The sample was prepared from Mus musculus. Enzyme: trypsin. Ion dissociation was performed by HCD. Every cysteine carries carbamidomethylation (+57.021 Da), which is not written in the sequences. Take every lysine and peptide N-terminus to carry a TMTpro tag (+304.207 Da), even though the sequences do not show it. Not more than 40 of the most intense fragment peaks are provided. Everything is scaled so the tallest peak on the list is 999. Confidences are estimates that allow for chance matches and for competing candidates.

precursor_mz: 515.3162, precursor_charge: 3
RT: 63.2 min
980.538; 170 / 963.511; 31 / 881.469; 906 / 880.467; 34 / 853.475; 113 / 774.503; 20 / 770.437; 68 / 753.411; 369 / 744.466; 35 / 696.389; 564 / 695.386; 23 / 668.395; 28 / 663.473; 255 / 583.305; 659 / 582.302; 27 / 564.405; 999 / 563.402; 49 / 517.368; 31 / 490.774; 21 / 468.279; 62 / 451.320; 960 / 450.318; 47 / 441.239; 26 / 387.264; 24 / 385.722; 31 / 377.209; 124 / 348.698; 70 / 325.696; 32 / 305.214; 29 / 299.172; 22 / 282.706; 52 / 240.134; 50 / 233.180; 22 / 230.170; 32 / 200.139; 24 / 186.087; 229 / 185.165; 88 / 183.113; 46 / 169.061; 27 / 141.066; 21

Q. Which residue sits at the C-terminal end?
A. K, lysine.

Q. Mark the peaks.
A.
| m/z | ion |
|---|---|
| 451.320 | y1 +K |
| 564.405 | y2 +I |
| 282.706 | y2 2+ |
| 663.473 | y3 +V |
| 468.279 | b1 +Y |
| 583.305 | b2 +D |
| 696.389 | b3 +L |
| 753.411 | b4 +G |
| 881.469 | b5 +Q |
| 980.538 | b6 +V |
| 774.503 | y4-NH3 |
| 963.511 | b6-NH3 |
| 668.395 | a3 |
| 853.475 | a5 |
| 186.087 | int GQ |
| 299.172 | int LGQ |
| 305.214 | cleaved tag |

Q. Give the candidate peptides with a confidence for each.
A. YDLGQVIK (very high)

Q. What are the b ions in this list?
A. b1, b2, b3, b4, b5 and b6.

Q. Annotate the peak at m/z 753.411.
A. Ion b4 is the peak at m/z 753.411: the first 4 residues (YDLG), charge 1+.

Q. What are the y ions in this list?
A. y1, y2 and y3.